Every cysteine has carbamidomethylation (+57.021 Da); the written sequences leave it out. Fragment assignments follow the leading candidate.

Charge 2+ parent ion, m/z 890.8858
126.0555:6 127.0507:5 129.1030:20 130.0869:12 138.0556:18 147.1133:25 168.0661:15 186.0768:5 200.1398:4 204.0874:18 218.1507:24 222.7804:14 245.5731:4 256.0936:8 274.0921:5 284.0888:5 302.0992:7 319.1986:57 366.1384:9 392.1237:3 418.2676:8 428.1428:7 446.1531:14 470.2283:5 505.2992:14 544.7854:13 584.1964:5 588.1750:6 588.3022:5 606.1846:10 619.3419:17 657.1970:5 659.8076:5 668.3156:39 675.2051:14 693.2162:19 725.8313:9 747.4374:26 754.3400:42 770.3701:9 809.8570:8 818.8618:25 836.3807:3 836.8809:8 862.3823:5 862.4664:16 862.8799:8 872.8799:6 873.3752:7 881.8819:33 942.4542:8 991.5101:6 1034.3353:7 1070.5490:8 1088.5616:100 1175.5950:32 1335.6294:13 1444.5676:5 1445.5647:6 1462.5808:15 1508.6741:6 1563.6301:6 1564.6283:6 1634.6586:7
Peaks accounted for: 147.1133 is y1; 218.1507 is y2; 319.1986 is y3; 418.2676 is y4; 505.2992 is y5; 619.3419 is y6; 747.4374 is y7; 862.4664 is y8; 991.5101 is y9; 1088.5616 is y10; 544.7854 is y10^2; 1175.5950 is y11; 588.3022 is y11^2; 1335.6294 is y12; 668.3156 is y12^2; 725.8313 is y13^2; 754.3400 is y14^2; 818.8618 is y15^2; 862.3823 is y16^2; 446.1531 is b5; 606.1846 is b6; 693.2162 is b7; 1034.3353 is b10; 1462.5808 is b14; 1563.6301 is b15; 1634.6586 is b16; 129.1030 is y1-H2O; 130.0869 is y1-NH3; 200.1398 is y2-H2O; 1070.5490 is y10-H2O; 659.8076 is y12-NH3^2; 809.8570 is y15-H2O^2; 127.0507 is b2-H2O; 256.0936 is b3-H2O; 428.1428 is b5-H2O; 588.1750 is b6-H2O; 675.2051 is b7-H2O; 1444.5676 is b14-H2O; 1445.5647 is b14-NH3; 881.8819 is parent-H2O^2; 284.0888 is internal EGD-H2O; 302.0992 is internal EGD; 470.2283 is internal PEDK; 862.8799 is y16^2 iso1; 1564.6283 is b15 iso1
Candidate sequences:
- GSEGDCSPEDKNSVTAK (prob. 99%)
Modified residues: only the fixed ones; Monoisotopic mass: 1779.7581 Da; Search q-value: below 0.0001; Protein: G patch domain-containing protein 8 (GPATCH8, Q9UKJ3); Residues: 1075-1091; Species: Homo sapiens; Observed mass: 1779.757 Da; Residues whose order the peaks leave open: none

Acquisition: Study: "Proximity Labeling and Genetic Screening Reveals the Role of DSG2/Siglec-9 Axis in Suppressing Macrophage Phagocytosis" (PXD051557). The specimen is from Homo sapiens. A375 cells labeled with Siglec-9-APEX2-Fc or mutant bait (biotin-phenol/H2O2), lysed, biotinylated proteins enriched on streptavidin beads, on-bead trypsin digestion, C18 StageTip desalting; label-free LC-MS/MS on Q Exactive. The digest was prepared with trypsin. Data were collected with HCD fragmentation on Q Exactive.